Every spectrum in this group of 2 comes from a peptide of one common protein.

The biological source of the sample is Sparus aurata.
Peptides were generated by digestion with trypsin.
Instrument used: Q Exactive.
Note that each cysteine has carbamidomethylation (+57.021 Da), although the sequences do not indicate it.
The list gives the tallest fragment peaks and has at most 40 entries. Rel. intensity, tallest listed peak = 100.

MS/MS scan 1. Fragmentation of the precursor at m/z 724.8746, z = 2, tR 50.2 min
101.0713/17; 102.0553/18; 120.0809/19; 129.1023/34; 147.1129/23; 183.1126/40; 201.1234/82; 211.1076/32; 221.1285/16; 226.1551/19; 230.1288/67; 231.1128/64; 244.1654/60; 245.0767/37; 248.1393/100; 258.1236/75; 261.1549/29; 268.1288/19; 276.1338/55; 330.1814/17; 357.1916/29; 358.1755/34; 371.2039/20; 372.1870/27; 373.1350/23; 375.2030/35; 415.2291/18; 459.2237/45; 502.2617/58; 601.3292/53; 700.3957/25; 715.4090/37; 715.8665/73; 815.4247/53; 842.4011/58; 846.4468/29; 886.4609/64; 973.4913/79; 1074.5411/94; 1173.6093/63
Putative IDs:
1. QFVTSADVVSGNPK | 99%
Matched peaks:
101.0713/17 <a1>; 102.0553/18 <?>; 120.0809/19 <F immonium>; 129.1023/34 <y1-H2O>; 147.1129/23 <y1>; 183.1126/40 <internal VT-H2O>; 201.1234/82 <internal VT>; 211.1076/32 <?>; 221.1285/16 <?>; 226.1551/19 <y2-H2O>; 230.1288/67 <?>; 231.1128/64 <?>; 244.1654/60 <y2>; 245.0767/37 <?>; 248.1393/100 <a2>; 258.1236/75 <b2-H2O>; 261.1549/29 <?>; 268.1288/19 <?>; 276.1338/55 <b2>; 330.1814/17 <?>; 357.1916/29 <b3-H2O>; 358.1755/34 <b3-NH3>; 371.2039/20 <?>; 372.1870/27 <?>; 373.1350/23 <?>; 375.2030/35 <b3>; 415.2291/18 <y4>; 459.2237/45 <b4-NH3>; 502.2617/58 <y5>; 601.3292/53 <y6>; 700.3957/25 <y7>; 715.4090/37 <?>; 715.8665/73 <parent-H2O++>; 815.4247/53 <y8>; 842.4011/58 <?>; 846.4468/29 <?>; 886.4609/64 <y9>; 973.4913/79 <y10>; 1074.5411/94 <y11>; 1173.6093/63 <y12>

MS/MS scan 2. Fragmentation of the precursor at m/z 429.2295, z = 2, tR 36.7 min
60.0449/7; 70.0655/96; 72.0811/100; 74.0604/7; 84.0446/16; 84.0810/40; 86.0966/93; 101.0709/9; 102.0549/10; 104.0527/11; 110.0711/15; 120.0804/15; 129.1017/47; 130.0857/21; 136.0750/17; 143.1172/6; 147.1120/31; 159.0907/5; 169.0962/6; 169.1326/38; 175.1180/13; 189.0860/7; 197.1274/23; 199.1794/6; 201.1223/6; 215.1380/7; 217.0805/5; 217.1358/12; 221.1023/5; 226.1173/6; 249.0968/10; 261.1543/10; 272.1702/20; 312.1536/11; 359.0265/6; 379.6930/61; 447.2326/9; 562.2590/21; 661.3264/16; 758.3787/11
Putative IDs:
1. VPVDWNK | 99%
Matched peaks:
60.0449/7 <?>; 70.0655/96 <P immonium>; 72.0811/100 <V immonium>; 74.0604/7 <?>; 84.0446/16 <?>; 84.0810/40 <K-NH3 immonium>; 86.0966/93 <?>; 101.0709/9 <?>; 102.0549/10 <?>; 104.0527/11 <?>; 110.0711/15 <?>; 120.0804/15 <?>; 129.1017/47 <y1-H2O>; 130.0857/21 <y1-NH3>; 136.0750/17 <?>; 143.1172/6 <?>; 147.1120/31 <y1>; 159.0907/5 <W immonium>; 169.0962/6 <?>; 169.1326/38 <a2>; 175.1180/13 <?>; 189.0860/7 <?>; 197.1274/23 <b2>; 199.1794/6 <?>; 201.1223/6 <?>; 215.1380/7 <?>; 217.0805/5 <?>; 217.1358/12 <?>; 221.1023/5 <?>; 226.1173/6 <?>; 249.0968/10 <?>; 261.1543/10 <y2>; 272.1702/20 <?>; 312.1536/11 <internal PVD>; 359.0265/6 <?>; 379.6930/61 <y6++>; 447.2326/9 <y3>; 562.2590/21 <y4>; 661.3264/16 <y5>; 758.3787/11 <y6>

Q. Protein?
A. Plastin-3 (PLS3, A0A671X3I5).

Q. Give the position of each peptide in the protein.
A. QFVTSADVVSGNPK (350-363), VPVDWNK (437-443).

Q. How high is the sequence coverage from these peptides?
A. Of 630 residues, they cover 21 (3%).